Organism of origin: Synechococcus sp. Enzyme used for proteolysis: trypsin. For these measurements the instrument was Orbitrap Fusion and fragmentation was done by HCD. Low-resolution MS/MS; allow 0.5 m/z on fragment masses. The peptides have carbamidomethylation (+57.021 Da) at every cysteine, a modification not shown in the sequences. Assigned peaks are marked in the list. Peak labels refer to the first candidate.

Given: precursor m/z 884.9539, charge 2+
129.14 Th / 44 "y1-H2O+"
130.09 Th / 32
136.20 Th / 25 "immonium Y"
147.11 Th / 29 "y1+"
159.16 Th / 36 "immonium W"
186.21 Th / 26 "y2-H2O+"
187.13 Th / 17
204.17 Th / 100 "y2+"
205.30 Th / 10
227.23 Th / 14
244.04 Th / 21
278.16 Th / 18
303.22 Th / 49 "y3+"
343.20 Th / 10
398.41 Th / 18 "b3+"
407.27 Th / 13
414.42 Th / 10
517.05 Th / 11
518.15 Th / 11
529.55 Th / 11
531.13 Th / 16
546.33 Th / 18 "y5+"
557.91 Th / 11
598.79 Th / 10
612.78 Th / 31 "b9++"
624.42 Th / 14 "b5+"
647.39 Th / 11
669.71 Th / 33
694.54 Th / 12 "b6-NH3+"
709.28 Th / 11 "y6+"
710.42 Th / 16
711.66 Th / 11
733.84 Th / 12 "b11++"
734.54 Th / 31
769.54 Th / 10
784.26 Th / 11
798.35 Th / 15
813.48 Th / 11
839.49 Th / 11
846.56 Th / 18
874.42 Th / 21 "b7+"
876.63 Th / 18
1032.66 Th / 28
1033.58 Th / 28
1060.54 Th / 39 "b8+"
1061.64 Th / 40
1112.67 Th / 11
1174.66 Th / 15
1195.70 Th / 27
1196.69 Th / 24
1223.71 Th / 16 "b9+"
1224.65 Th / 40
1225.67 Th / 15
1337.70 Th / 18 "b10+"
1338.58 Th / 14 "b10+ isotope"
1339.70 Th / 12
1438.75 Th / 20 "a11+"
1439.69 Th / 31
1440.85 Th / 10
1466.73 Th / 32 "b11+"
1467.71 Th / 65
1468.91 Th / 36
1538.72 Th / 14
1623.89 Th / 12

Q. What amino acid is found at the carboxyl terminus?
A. Lysine [K].

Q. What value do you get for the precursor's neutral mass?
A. 1767.893 Da, from (m/z − 1.00728) × 2.

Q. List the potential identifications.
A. IKRPESYWYNEVGK
Posterior probability: 99%

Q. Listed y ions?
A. y1, y2, y3, y5 and y6.

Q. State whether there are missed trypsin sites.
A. 1 skipped, after K2.